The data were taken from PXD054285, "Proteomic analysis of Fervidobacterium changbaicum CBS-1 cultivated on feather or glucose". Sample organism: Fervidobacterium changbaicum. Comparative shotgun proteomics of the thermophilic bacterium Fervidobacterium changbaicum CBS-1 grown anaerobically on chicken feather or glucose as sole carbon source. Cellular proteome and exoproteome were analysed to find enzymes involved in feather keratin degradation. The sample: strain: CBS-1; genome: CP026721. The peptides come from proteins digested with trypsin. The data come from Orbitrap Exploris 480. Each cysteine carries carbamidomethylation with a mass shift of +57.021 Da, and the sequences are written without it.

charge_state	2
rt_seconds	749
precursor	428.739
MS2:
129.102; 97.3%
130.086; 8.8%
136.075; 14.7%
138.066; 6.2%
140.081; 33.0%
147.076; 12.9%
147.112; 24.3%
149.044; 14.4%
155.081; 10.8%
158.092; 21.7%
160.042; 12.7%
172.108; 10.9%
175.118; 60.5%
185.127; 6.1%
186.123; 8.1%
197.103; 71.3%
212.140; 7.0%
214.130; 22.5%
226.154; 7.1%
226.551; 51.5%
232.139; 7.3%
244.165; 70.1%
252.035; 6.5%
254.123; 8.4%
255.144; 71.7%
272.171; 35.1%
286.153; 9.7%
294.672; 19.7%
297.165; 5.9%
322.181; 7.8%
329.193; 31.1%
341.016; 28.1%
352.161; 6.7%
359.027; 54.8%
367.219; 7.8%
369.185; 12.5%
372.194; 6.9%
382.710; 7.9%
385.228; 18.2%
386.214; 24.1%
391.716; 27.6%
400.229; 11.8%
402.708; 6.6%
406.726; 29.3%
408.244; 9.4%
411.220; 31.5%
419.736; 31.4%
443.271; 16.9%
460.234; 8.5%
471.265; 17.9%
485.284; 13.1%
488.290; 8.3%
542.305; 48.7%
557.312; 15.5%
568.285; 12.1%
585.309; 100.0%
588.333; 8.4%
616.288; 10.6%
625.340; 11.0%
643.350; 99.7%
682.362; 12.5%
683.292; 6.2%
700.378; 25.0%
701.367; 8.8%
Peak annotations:
ion	m/z
y1-NH3	158.092
y1	175.118
b2-NH3	197.103
b2	214.130
y2-NH3	255.144
y2	272.171
b3-H2O	297.165
y6(2+)	322.181
y3-NH3	369.185
b4	372.194
y3	386.214
y7-NH3(2+)	391.716
y7(2+)	400.229
precursor-H2O(2+)	419.736
a5	443.271
b5	471.265
y4	485.284
y5	542.305
a6	557.312
b6-NH3	568.285
b6	585.309
y6-H2O	625.340
y6	643.350
b7	682.362
Sequences that fit: {"GRTGVNPR": 0.99}
Modifications: none | Calculated monoisotopic mass: 855.4675 Da | Organism: Fervidobacterium changbaicum | Specificity: one end was not made by the enzyme | Order taken from the database: none